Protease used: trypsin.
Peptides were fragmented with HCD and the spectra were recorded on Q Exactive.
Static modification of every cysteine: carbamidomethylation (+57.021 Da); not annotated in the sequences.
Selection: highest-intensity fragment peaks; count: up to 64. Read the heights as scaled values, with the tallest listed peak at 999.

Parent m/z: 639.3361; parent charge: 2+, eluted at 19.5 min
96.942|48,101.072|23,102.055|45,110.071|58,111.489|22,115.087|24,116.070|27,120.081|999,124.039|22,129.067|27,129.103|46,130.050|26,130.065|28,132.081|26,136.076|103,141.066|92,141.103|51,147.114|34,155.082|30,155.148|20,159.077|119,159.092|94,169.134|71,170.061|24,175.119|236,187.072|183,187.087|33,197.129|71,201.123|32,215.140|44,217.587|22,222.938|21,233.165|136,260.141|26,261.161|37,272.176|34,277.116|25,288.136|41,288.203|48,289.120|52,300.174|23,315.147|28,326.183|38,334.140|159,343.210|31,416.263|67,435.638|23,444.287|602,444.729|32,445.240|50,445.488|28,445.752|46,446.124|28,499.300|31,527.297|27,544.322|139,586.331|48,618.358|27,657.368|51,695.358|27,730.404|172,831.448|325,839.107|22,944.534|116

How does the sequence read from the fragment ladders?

A precursor at m/z 639.3361 with charge 2+ means a neutral mass of 1276.658 Da.

From the C-terminus, the y series, with water plus one proton (19.018) as its origin:
y1 175.119: +156.101 = R
y2 288.203: +113.084 = L/I
y3 416.263: +128.060 = Q
y4 544.322: +128.059 = Q
y5 730.404: +186.082 = W
y6 831.448: +101.044 = T
y7 944.534: +113.086 = L/I
Gap between the last y ion and the whole peptide (MH+): 333.13 = possibly F + W, or M(+15.99) + W (order not shown)

b ions: N-terminus first, starting mass one proton (1.007):
b(n) 187.072: +186.065 = possibly W, or A + D, or E + G (order not shown)
b(n) 334.140: +147.068 = F

Result: (186.065 Da)FLTWQQLR, incomplete where a mass is shown. L is written for L/I.

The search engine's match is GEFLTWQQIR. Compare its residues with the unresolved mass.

186.065: GE, 186.064 by calculation
Whole peptide: calculated 1276.656 Da, measured 1276.658.

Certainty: 99%
Fragment annotation: imm(Q) 101.072, imm(E) 102.055, imm(F) 120.081, a2 159.077, imm(W) 159.092, y1 175.119, b2 187.072, internal LT-H2O 197.129, internal LT 215.140, internal FL-CO 233.165, internal TW-CO 260.141, internal FL 261.161, internal TW 288.136, y2 288.203, internal WQ 315.147, b3 334.140, y3 416.263, y4-NH3 527.297, y4 544.322, y5 730.404, y6 831.448, y7 944.534